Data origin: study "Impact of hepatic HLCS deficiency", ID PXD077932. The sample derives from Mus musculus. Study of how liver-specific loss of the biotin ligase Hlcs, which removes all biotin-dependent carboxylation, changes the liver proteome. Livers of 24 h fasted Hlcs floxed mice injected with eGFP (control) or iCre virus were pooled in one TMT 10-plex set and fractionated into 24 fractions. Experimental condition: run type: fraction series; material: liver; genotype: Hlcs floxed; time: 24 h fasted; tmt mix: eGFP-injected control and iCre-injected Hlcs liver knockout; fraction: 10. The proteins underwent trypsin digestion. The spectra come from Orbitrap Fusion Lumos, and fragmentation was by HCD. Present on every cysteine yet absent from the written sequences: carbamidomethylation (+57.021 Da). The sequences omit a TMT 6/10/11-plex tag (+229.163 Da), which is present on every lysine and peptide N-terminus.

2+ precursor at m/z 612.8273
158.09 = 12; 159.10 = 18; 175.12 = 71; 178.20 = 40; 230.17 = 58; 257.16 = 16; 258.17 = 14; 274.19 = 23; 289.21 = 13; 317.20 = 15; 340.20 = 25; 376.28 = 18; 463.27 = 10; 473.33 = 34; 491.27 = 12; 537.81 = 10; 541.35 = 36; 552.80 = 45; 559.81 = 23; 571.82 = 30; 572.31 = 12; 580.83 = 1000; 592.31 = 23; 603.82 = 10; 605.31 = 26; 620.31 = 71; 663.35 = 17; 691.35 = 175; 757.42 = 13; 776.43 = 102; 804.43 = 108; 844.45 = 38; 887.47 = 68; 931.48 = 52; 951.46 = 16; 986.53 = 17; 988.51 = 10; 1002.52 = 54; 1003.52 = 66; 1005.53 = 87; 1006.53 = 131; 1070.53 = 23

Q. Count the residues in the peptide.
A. 9 amino acid residues.

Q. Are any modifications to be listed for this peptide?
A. Modified: yes (oxidation on M7).

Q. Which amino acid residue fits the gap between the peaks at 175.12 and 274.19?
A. Difference 99.07, in line with valine (V) (residue mass 99.07).

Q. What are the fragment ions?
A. y1 = 175.12 | y2 = 274.19 | b1 = 317.20 | b3 = 491.27 | b4 = 620.31 | b5 = 691.35 | b6 = 804.43 | b7 = 951.46 | y1-NH3 = 158.09 | y2-NH3 = 257.16 | y5-CH4SO = 541.35 | y7-CH4SO = 757.42 | y8-CH4SO = 844.45 | b7-CH4SO = 887.47 | b8-CH4SO = 986.53 | a1 = 289.21 | a3 = 463.27 | a4 = 592.31 | a5 = 663.35 | a6 = 776.43 | p-CH4SO++ = 580.83 | p-H2O++ = 603.82 | intact tag = 230.17

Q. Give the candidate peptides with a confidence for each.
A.
1) SSSEAIM[Oxidation]VR 0.99

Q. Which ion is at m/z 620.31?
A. m/z 620.31 is labelled b4, which refers to the first 4 residues (SSSE), charge 1+.